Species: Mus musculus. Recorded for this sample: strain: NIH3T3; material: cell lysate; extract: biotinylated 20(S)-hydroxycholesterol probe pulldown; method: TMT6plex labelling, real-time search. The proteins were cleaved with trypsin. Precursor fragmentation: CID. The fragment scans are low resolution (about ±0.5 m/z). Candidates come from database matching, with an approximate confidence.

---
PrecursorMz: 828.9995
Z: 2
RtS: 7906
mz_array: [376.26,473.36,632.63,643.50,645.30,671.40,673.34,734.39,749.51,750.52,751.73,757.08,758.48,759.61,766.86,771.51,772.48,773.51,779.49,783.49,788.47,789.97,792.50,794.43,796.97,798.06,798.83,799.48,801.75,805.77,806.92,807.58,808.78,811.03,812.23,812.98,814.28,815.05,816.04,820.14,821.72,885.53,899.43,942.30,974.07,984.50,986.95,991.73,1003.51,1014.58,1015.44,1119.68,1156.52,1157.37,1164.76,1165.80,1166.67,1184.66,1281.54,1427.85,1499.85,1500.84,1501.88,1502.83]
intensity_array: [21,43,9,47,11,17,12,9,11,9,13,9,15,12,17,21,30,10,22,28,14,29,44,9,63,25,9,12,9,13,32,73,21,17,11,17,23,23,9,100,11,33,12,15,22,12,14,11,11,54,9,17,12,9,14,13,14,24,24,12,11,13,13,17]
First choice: (tmt)-LQSDDILPLGK(tmt)
Conf.: very low
Other candidates: (tmt)-VILESQDPLGK(tmt) (very low)
The evidence is split between these peptides.
Observed mass: 1655.984 Da
Marked peaks (best match): 376.26 = y1; 643.50 = y4; 645.30 = a4; 673.34 = b4; 788.47 = b5; 820.14 = precursor-H2O 2+; 984.50 = y7; 1014.58 = b7; 1015.44 = b7 iso1; 1281.54 = b10